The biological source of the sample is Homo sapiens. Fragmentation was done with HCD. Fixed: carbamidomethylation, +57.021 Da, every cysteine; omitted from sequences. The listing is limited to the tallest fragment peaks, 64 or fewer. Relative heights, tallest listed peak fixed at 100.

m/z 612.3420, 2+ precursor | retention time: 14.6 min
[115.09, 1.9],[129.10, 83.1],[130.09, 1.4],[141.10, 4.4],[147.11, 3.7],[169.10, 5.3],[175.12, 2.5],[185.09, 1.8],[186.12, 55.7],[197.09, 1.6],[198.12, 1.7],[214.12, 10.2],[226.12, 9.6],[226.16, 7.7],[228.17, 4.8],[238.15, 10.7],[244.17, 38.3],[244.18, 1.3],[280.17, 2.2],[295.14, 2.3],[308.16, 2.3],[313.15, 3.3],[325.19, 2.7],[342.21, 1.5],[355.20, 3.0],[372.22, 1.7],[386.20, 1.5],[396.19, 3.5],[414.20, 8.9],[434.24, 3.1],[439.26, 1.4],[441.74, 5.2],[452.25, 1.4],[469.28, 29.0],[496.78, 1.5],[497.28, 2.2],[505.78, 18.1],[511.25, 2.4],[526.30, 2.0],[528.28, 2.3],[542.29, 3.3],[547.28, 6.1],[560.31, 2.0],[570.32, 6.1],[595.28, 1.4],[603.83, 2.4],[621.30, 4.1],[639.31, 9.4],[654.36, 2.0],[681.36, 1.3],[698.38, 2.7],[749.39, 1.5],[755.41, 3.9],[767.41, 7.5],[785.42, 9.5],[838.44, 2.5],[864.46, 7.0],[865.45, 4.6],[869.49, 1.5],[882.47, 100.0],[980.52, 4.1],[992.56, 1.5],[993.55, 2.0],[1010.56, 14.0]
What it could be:
- NVKPSQTPQPK - very strong
PTMs: none
Backbone bonds with an ion: 9 of 10
Precursor neutral mass: 1222.669 Da
Order not fixed by the main ion series: N1-V2
Assignments: 129.10 is y1-H2O, 130.09 is y1-NH3, 147.11 is y1, 185.09 is PS internal, 186.12 is a2, 197.09 is b2-NH3, 198.12 is PQ-CO internal, 214.12 is b2, 226.12 is PQ internal, 226.16 is y2-H2O, 228.17 is VK internal, 244.17 is y2, 295.14 is PSQ-H2O internal, 313.15 is PSQ internal, 325.19 is b3-NH3, 342.21 is b3, 355.20 is y3-NH3, 372.22 is y3, 414.20 is PSQT internal, 439.26 is b4, 441.74 is y8++, 452.25 is y4-NH3, 469.28 is y4, 496.78 is y9-H2O++, 497.28 is y9-NH3++, 505.78 is y9++, 511.25 is PSQTP internal, 526.30 is b5, 570.32 is y5, 603.83 is prec-NH3++, 639.31 is PSQTPQ internal, 654.36 is b6, 681.36 is y6-NH3, 698.38 is y6, 755.41 is b7, 767.41 is y7-H2O, 785.42 is y7, 864.46 is y8-H2O, 865.45 is y8-NH3, 882.47 is y8, 980.52 is b9, 1010.56 is y9